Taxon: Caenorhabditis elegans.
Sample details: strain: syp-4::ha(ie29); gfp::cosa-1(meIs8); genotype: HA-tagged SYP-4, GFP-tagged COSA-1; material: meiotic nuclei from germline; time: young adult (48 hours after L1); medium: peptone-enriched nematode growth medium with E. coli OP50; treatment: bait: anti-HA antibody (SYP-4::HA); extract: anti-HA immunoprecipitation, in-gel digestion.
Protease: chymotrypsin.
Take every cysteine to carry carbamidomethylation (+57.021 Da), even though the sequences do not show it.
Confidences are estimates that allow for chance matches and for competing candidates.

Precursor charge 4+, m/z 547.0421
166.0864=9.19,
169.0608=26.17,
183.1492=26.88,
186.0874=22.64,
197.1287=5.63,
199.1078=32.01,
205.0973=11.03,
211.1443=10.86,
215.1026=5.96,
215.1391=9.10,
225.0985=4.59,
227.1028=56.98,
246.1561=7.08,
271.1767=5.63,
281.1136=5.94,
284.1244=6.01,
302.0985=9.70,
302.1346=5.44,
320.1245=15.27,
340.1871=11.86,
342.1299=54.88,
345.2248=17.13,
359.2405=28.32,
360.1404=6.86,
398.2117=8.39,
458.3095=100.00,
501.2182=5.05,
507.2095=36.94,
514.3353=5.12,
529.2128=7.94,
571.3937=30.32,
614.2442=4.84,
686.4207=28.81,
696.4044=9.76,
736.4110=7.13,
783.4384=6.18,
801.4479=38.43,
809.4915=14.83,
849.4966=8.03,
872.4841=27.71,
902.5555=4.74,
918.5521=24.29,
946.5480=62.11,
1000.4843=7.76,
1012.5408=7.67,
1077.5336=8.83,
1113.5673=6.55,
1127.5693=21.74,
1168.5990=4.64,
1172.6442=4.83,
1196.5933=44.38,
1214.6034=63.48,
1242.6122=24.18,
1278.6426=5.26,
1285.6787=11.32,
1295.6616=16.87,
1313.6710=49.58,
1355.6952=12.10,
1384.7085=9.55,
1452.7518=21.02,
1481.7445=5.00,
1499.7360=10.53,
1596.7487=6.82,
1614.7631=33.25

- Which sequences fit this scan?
  KKKEPQGTDDSVADDIVARL
Certainty: 99%
Alternatives: nothing close

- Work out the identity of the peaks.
  359.24: y_3+, 458.31: y_4+, 571.39: y_5+, 686.42: y_6+, 801.45: y_7+, 872.48: y_8+, 514.34: b_4+, 1012.54: b_9+, 1127.57: b_10+, 1214.60: b_11+, 1313.67: b_12+, 1384.71: b_13+, 1499.74: b_14+, 1614.76: b_15+, 271.18: y_2-NH3+, 783.44: y_7-H2O+, 1196.59: b_11-H2O+, 1295.66: b_12-H2O+, 1596.75: b_15-H2O+, 1285.68: a_12+, 186.09: internal QG, 199.11: internal EP-CO, 227.10: internal EP, 284.12: internal DSV-H2O, 302.10: internal ADD, 302.13: internal DSV, 614.24: internal PQGTDD

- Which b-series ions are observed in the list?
  b4, b9, b10, b11, b12, b13, b14 and b15.

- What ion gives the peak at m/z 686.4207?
  You are looking at y_6+ at m/z 686.4207, which corresponds to the last 6 residues (DIVARL), charge 1+.

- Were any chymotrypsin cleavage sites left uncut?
  None.